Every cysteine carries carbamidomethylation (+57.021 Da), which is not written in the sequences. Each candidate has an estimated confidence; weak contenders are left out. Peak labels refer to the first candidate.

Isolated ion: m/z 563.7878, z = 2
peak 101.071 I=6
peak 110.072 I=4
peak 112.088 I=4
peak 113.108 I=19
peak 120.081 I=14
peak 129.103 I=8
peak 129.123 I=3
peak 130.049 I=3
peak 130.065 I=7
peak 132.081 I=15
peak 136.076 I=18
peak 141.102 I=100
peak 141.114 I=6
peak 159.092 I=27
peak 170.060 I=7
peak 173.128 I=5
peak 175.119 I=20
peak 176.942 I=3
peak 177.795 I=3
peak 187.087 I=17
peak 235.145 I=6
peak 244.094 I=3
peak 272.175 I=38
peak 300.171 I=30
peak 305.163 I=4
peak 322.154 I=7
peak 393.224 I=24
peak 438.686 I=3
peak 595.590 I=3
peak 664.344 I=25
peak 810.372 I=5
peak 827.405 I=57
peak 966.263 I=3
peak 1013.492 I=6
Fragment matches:
175.119 → y(1)
393.224 → y(3)
664.344 → y(6)
827.405 → y(7)
1013.492 → y(8)
300.171 → b(2)
305.163 → y(2)-NH3
810.372 → y(7)-NH3
272.175 → a(2)
244.094 → internal-GDA
112.088 → Imm-R-NH3
120.081 → Imm-F
136.076 → Imm-Y
159.092 → Imm-W
Peptide candidates:
#1 IWYVGDAFR 0.99
Modifications: none
Molecular formula: C55H75N13O13
Calculated mass: 1125.5607 Da
Share of listed intensity explained: 54%
Backbone bonds with an ion: 5 of 8
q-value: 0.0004
Source protein: Carbamoyl phosphate synthase large chain (carB2, Q0K8Y0)
Protein positions: 438-446
Species: Cupriavidus necator

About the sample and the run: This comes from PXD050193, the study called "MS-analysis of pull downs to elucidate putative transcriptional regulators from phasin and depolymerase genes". Biological source: Cupriavidus necator H16. Recorded for this sample: strain: Re2058/pCB113 (derived from H16); material: promoter pull-down eluate from crude protein extract; medium: mineral salts medium with canola oil and urea; treatment: promoter DNA pull-down. Proteins were digested with trypsin. Measurements were performed with Q Exactive HF as the instrument. Multiply charged fragments may be listed at their singly charged m/z, since the data were charge-deconvoluted.